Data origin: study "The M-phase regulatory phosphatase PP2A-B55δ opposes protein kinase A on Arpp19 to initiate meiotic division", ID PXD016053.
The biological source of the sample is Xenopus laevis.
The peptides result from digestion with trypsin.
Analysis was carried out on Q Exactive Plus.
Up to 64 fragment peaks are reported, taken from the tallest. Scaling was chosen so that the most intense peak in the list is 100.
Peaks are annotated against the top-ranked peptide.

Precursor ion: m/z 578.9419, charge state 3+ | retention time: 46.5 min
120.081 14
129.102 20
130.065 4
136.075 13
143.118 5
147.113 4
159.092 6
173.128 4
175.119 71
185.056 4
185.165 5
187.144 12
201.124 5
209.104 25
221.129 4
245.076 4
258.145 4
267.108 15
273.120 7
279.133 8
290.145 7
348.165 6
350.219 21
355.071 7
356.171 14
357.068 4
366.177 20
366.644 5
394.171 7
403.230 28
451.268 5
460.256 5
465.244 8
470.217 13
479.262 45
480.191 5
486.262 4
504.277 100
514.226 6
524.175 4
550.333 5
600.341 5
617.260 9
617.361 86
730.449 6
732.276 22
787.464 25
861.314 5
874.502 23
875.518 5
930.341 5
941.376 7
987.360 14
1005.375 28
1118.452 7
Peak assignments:
- y4, 504.277
- y5, 617.361
- y1, 175.119
- b9, 1005.375
- y3, 403.230
- b2, 209.104
- y7, 787.464
- y8, 874.502
- b6, 732.276
- b3, 356.171
- b9-18, 987.360
- F immonium, 120.081
- b4, 470.217
- b5, 617.260
- y2, 290.145
- b9-64, 941.376
- y2-17, 273.120
- b10, 1118.452
- y6, 730.449
- b6^2, 366.644
- b7, 861.314
- y5-17, 600.341
- b8-18, 930.341
- internal SGL, 258.145
- y4-18, 486.262
- internal DE, 245.076
Match: AHFNM[Oxidation]DESGLLTLDR [0.99]
Calculated monoisotopic mass: 1733.8043 Da
Precursor error: -0.2 ppm
Explained intensity: 67%
Backbone bonds with an ion: 13 of 14
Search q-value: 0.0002
Neutral mass: 1733.804 Da
Residues whose order the peaks leave open: A1-H2